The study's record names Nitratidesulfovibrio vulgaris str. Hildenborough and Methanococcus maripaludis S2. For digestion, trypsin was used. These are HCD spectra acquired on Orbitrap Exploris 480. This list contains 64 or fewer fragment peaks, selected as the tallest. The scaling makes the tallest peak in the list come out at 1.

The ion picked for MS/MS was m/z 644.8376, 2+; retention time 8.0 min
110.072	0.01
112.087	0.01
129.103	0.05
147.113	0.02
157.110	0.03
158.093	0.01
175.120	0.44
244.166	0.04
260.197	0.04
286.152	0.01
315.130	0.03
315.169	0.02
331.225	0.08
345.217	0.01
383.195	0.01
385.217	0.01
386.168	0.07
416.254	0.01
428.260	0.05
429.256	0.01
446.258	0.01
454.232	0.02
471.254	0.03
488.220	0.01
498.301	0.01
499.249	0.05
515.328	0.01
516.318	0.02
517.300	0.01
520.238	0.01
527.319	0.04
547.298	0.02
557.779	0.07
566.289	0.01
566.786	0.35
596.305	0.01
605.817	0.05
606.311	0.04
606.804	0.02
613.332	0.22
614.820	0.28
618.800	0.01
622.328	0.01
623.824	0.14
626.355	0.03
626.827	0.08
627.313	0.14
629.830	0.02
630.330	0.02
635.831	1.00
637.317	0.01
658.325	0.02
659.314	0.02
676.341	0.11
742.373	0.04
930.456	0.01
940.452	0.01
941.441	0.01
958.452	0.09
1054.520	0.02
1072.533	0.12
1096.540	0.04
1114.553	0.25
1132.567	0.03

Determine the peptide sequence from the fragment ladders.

A precursor at m/z 644.8376 with charge 2+ means a neutral mass of 1287.661 Da.

y ladder, read from the C-terminal end, beginning with water plus a proton (19.018):
y1 175.120: +156.102 = R
y2 331.225: +156.105 = R
y4 547.298: +216.073 = a gap that could be D + T, or E + S
y5 676.341: +129.043 = E
y 1132.567: +456.226 = unidentified residues
Remainder from the last y ion to MH+: 156.10 = R

Start at 1.007 (a proton) and follow the b series from the N-terminus:
b2 286.152: +285.145 = a gap that could be E + R, or V + W
b3 385.217: +99.065 = V
b4 498.301: +113.084 = L/I
b5 613.332: +115.031 = D
b6 742.373: +129.041 = E
b8 958.452: +216.079 = a gap that could be C + L/I, or D + T, or E + S
b9 1114.553: +156.101 = R
Difference between MH+ less water and the last b ion: 156.10 = R

The complement of y 1132.567 lies 129.04 from b 286.152: E

These singly charged ions give only part of the sequence: REVLDE(216.079 Da)RR. I and L are not distinguished.

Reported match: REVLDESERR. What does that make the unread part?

216.079 = SE (calculated 216.075)
Peptide mass: 1287.653 Da (calculated).

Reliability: 99%
Assigned peaks: precursor-H2O++ at 635.83 | y1 at 175.12 | y9++ at 566.79 | b9 at 1114.55 | b5 at 613.33 | y5 at 676.34 | b8 at 958.45 | y2 at 331.23 | b9++ at 557.78 | b9-H2O at 1096.54 | b6 at 742.37 | y9 at 1132.57 | y1-H2O at 157.11 | y4 at 547.30 | y5-H2O at 658.33 | y5-NH3 at 659.31 | a8 at 930.46 | immonium R-NH3 at 112.09 | b4 at 498.30 | b8-H2O at 940.45 | b2 at 286.15 | b5-NH3 at 596.31 | y1-NH3 at 158.09 | b3 at 385.22